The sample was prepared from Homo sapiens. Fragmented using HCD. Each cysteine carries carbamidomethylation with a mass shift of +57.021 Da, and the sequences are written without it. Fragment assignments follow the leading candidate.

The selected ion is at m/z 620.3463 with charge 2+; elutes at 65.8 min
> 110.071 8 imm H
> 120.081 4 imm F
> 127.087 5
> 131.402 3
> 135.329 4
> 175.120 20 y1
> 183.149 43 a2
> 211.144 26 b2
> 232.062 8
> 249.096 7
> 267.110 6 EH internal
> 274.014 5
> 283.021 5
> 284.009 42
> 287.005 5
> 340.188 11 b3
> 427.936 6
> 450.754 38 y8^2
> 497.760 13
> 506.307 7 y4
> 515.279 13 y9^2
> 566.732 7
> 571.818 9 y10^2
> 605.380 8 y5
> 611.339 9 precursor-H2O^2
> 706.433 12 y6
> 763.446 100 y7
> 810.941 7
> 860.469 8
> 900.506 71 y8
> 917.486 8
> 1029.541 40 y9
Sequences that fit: {"PLEHGTVLFAR": "secure"}
Mods: none; Chemical formula: C57H90N16O15; Monoisotopic mass: 1238.6772 Da; Matched intensity: 76%; Cleavages seen: 8 of 10; Protein: Neuroglobin (NGB, Q9NPG2); Location: 20-30; Organism: Homo sapiens; Precursor neutral mass: 1238.678 Da; Order not shown by the fragments: L8-A10